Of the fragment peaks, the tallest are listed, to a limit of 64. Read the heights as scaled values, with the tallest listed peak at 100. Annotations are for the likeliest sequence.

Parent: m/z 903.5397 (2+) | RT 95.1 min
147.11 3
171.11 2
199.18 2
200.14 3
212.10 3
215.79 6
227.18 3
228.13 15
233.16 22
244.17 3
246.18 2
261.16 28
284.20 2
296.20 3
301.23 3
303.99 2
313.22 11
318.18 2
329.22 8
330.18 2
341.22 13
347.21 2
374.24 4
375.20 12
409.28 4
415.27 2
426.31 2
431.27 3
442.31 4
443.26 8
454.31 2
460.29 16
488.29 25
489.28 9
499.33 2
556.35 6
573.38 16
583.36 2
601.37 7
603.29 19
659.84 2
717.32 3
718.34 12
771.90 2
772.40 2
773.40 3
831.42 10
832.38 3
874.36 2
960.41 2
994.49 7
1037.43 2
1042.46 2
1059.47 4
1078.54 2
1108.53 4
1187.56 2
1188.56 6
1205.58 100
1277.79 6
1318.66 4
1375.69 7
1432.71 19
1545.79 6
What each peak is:
147.11 → y1
200.14 → a2
228.13 → b2
244.17 → y2
313.22 → a3
341.22 → b3
1277.79 → y13
Proposed sequence: QVLSTPGTVVLGTIPVPK (prob. 50%); else something else (prob. 50%)
Precursor neutral mass: 1805.065 Da

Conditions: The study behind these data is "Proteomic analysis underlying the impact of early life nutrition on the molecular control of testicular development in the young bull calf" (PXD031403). Organism(s): Bos taurus. Sample details: material: testes parenchyma. Proteolysis was carried out with trypsin. These are HCD spectra acquired on Q Exactive.